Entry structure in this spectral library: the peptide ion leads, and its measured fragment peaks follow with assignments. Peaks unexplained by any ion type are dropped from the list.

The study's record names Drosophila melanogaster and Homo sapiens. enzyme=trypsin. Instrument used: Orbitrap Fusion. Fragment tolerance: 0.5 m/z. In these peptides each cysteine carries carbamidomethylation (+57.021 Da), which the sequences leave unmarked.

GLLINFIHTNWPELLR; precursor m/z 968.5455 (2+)
120.14	159	imm F
143.14	147	a2
171.11	264	b2
175.10	278	y1
284.19	965	b3
288.21	111	y2
369.25	145	a4
397.26	173	b4
401.27	168	y3
494.19	123	b5-NH3
511.16	127	b5
574.38	199	y9-H2O++
583.45	226	y9++
627.32	662	y5
628.33	240	y5 isotope
630.38	116	a6
641.26	246	b6-NH3
642.18	109	b6-NH3 isotope
658.27	223	b6
659.23	123	b6 isotope
713.54	134	y11++
770.55	337	y12++
813.32	218	y6
908.48	192	b8
927.41	366	y7
928.37	217	y7 isotope
959.73	646	precursor-H2O++
1009.41	133	b9
1028.44	747	y8
1029.41	408	y8 isotope
1147.48	113	y9-H2O
1148.54	154	y9-NH3
1165.49	999	y9
1166.52	806	y9 isotope
1278.55	187	y10
Conf.: very high